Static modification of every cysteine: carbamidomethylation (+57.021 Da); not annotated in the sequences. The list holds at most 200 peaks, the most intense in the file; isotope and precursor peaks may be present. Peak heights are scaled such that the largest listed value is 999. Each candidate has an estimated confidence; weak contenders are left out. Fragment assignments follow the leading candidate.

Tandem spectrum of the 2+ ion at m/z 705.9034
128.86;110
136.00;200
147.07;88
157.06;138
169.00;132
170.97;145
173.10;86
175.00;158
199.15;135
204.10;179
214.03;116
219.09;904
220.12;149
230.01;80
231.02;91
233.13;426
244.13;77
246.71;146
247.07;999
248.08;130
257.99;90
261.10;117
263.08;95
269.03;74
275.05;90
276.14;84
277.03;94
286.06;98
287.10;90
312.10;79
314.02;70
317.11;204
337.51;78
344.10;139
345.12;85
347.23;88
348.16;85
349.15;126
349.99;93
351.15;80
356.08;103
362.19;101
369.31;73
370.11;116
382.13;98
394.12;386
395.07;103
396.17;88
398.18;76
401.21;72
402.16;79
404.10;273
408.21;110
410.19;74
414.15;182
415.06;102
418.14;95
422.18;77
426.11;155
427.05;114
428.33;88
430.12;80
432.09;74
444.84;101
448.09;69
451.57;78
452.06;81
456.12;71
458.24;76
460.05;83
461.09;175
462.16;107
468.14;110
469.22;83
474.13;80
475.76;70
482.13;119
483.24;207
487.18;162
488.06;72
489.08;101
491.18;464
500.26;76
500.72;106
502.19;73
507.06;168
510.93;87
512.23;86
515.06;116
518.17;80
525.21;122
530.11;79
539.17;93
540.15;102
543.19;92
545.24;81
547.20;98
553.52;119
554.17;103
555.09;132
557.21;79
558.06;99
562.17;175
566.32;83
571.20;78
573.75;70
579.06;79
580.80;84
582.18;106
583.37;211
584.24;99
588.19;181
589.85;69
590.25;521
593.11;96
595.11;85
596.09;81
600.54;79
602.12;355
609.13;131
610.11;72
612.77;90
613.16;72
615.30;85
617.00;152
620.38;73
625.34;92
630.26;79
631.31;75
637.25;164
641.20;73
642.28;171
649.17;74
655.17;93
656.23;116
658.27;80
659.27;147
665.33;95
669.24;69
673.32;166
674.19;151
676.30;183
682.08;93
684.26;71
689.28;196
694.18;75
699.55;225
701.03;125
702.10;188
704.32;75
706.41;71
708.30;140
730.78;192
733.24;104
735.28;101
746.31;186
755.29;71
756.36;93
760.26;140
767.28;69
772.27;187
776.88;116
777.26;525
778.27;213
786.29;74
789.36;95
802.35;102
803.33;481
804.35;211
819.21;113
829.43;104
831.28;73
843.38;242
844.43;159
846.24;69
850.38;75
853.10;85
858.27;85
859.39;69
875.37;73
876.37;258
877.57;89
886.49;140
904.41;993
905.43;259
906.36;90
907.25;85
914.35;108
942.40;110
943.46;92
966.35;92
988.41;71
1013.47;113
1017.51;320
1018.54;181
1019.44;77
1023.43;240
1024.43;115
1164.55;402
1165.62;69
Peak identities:
147.07  y1 +K
204.10  y2 +G
317.11  y3 +I
404.10  y4 +S
491.18  y5 +S
590.25  y6 +V
689.28  y7 +V
746.31  y8 +G
803.33  y9 +G
402.16  y9^2
904.41  y10 +T
1017.51  y11 +I
1164.55  y12 +F
247.07  b2 +FV
394.12  b3 +F
665.33  b6 +ITG
474.13  y5-17
786.29  y9-17
219.09  a2
637.25  a6
395.07  b3 M+1
804.35  y9 M+1
905.43  y10 M+1
1018.54  y11 M+1
1165.62  y12 M+1
Ranking:
#1 FVFITGGVVSSIGK - 0.99
PTMs: none; Calculated mass: 1409.7919 Da; Error: +0.3 ppm; Share of listed intensity explained: 29%; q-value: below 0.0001; Organism: Trichodesmium erythraeum; Precursor neutral mass: 1409.792 Da; Order taken from the database: F1-V2

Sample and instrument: The sample is from Trichodesmium erythraeum IMS101. Conditions of this sample: strain: IMS101. Digestion of the proteins employed trypsin. The measurements were made on Orbitrap Fusion. MS2 resolution: low (0.5 m/z tolerance).